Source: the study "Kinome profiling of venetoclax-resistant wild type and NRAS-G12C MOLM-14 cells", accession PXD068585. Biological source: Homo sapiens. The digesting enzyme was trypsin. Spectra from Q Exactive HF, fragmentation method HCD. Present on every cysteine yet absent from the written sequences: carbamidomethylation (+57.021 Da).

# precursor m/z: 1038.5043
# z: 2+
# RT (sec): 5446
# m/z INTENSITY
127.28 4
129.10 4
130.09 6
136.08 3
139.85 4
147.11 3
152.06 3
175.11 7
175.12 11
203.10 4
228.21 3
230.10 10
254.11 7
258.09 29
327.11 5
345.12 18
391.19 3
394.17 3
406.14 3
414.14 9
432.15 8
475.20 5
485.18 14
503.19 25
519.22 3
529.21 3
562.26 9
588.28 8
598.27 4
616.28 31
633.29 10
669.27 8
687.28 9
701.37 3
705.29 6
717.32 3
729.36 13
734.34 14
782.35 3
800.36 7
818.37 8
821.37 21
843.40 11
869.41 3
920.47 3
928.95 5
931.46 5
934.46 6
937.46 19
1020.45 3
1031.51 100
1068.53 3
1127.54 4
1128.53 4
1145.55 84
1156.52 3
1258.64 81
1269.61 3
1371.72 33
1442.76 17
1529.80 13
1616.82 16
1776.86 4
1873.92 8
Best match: TTPCSSAIINPLSTAGNSER (0.99)
Chemical formula: C84H142N26O33S
Monoisotopic mass: 2074.9953 Da
Explained intensity: 82%
Bond coverage: 16 of 19
Protein match: Receptor-interacting serine/threonine-protein kinase 2 (RIPK2, O43353)
Position in protein: 411-430
Neutral mass: 2074.994 Da
Stretches of unproven order: G16-N17, S18-E19
Fragment matches:
175.11  a_2
175.12  y_1
203.10  b_2
230.10  PC-CO internal
258.09  PC internal
327.11  PCS-H2O internal
345.12  PCS internal
391.19  y_3
406.14  CSSA internal
432.15  PCSS internal
503.19  PCSSA internal
529.21  b_5-H2O
562.26  y_5
616.28  PCSSAI internal
633.29  y_6
687.28  b_7-H2O
705.29  b_7
734.34  y_7
800.36  b_8-H2O
818.37  b_8
821.37  y_8
928.95  y_18-NH3 2+
931.46  b_9
934.46  y_9
937.46  y_18 2+
1031.51  y_10
1127.54  y_11-H2O
1128.53  y_11-NH3
1145.55  y_11
1258.64  y_12
1371.72  y_13
1442.76  y_14
1529.80  y_15
1616.82  y_16
1776.86  y_17
1873.92  y_18